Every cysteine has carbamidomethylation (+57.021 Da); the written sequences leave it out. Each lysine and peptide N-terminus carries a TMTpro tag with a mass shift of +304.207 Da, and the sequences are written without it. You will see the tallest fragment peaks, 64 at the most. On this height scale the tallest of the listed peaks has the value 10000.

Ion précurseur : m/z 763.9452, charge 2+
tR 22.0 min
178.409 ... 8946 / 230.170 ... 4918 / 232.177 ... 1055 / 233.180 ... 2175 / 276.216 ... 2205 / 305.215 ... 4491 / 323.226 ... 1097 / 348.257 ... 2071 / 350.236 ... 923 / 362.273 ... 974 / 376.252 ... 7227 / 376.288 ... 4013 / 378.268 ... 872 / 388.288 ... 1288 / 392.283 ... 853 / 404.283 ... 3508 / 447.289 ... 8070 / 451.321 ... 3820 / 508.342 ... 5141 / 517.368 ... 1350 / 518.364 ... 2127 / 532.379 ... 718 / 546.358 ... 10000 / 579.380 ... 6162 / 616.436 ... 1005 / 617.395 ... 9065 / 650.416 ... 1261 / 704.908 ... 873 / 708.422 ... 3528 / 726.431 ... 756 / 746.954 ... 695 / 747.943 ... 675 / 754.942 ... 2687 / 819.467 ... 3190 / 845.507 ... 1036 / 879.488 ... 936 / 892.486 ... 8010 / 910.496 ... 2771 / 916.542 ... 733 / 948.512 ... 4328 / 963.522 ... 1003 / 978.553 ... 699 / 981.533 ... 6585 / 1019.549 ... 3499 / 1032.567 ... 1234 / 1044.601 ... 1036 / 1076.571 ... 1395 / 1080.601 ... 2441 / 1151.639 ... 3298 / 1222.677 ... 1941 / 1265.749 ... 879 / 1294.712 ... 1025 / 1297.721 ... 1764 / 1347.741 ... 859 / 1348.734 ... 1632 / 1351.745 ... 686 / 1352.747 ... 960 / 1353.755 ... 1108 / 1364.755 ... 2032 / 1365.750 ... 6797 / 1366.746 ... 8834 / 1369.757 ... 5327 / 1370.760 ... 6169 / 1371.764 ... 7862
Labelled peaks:
m/z 305.215: cleaved tag
m/z 451.321: y1
m/z 518.364: a2
m/z 546.358: b2
m/z 579.380: y2
m/z 617.395: b3
m/z 708.422: y3
m/z 754.942: precursor-H2O(2+)
m/z 819.467: b4
m/z 892.486: y4-H2O
m/z 910.496: y4
m/z 948.512: b5
m/z 963.522: y5-H2O
m/z 981.533: y5
m/z 1076.571: b6
Top candidate: QIAW(+15.99)EQK
Estimated probability: 90%
Runners-up: -
Modifications: oxidation on W4
Precursor mass error: +0.6 ppm
Explained intensity: 36%
Bond coverage: 5 of 6
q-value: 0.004
From protein: DNA polymerase zeta catalytic subunit (REV3L, O60673)
Organism: Homo sapiens
Observed mass: 1525.876 Da
Stretches of unproven order: Q1-I2

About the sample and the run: The sample was obtained from Homo sapiens. Sample details: strain: HCT116; material: cell lysate; extract: soluble fraction after 48-58 °C heat gradient; multiplexed treatments: water control, O-acetyl-ADP-ribose, ADP-ribose, nicotinamide, NAD, AMP (1 mM each). The digestion used trypsin. Peptides were fragmented with HCD and the spectra were recorded on Orbitrap Fusion Lumos.